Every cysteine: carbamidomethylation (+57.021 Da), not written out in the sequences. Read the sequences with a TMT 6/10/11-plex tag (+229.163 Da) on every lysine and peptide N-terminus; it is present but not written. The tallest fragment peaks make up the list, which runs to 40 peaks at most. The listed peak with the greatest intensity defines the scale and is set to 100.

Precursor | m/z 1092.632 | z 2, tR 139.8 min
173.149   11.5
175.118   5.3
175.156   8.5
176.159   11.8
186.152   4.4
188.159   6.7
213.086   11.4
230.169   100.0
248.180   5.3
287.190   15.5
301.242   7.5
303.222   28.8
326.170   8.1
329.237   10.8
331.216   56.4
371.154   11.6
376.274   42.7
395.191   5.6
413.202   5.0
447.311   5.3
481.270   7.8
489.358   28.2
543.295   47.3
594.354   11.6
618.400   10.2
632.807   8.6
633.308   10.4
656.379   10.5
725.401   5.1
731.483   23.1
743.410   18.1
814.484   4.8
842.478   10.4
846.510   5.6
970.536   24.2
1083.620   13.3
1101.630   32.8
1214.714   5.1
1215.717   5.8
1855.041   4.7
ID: TPDLSVQLPSADLELK, probability 99%
Modifications: only the fixed ones
Bond coverage: 12 of 15
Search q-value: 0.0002
Protein: AHNAK nucleoprotein 2 (Ahnak2, A0A7N9VR94)
Measured neutral mass: 2183.249 Da
Matched peaks:
mz,ion
213.086,int PD
230.169,tag ion
303.222,a1
326.170,int PDL
331.216,b1
371.154,int PSAD
376.274,y1
413.202,int PDLS
489.358,y2
543.295,b3
618.400,y3
656.379,b4
725.401,b5-H2O
731.483,y4
743.410,b5
814.484,a6
842.478,b6
846.510,y5
970.536,b7
1083.620,b8
1101.630,y8
1214.714,y9
1215.717,y9 isotope

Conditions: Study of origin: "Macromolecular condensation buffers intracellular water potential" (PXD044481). The specimen is from Mus musculus. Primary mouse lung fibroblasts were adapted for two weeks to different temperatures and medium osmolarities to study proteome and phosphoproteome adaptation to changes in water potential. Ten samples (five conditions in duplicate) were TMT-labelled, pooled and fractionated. Experimental condition: material: primary lung fibroblasts; tmt channels: control, hypoosmotic, hyperosmotic, low temperature, high temperature (duplicates) mixed in one run. Protein cleavage by trypsin. MS instrument: Q Exactive | fragmentation: HCD.